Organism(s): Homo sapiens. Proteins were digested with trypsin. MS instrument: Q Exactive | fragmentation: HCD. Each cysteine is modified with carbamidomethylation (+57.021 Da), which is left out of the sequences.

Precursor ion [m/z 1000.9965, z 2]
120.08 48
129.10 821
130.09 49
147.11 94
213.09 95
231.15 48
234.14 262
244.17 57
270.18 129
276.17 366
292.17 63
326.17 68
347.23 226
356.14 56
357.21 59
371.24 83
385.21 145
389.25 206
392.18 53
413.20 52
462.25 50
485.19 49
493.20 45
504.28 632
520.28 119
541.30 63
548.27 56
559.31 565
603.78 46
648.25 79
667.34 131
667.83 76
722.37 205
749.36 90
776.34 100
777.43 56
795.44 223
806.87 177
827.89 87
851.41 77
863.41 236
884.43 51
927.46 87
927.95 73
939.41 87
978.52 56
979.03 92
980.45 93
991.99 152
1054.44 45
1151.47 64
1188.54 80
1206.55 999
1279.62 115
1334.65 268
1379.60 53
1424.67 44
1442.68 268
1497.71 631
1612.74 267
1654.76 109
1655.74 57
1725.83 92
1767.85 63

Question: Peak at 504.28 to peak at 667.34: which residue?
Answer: For a gap of 163.06, the match is tyrosine (Y), with residue mass 163.06.

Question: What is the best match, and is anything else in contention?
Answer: FKLN(deam)YKPEEEYPDLSK
Chance of being right: 99%

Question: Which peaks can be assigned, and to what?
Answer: 1206.55 is y10, 129.10 is y1-H2O, 504.28 is b4, 1497.71 is y12, 559.31 is y5, 276.17 is b2, 1334.65 is y11, 1442.68 is b11, 1612.74 is y13, 234.14 is y2, 863.41 is y14++, 347.23 is y3, 795.44 is b6, 389.25 is b3, 722.37 is y6, 806.87 is y13++, 991.99 is precursor-H2O++, 667.34 is b5, 520.28 is int. KLN(deam)Y, 1279.62 is b10, 1654.76 is b13, 213.09 is int. PD, 147.11 is y1, 980.45 is y8, 1725.83 is y14, 749.36 is y12++, 927.46 is y15++, 827.89 is b13++, 371.24 is b3-H2O, 1188.54 is y10-H2O, 648.25 is int. PEEEY, 851.41 is y7, 667.83 is y11++, 927.95 is b15++, 326.17 is int. PDL, 1767.85 is b14, 541.30 is y5-H2O, 292.17 is int. YK, 357.21 is int. KLN(deam), 356.14 is int. PEE, 777.43 is b6-H2O, 392.18 is int. LN(deam)Y, 413.20 is int. PDLS, 884.43 is b14++, 462.25 is y4, 485.19 is int. PEEE, 130.09 is y1-NH3, 120.08 is F immonium, 603.78 is y10++, 1424.67 is b11-H2O

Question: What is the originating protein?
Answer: Creatine kinase M-type (CKM, P06732), residues 10 to 25.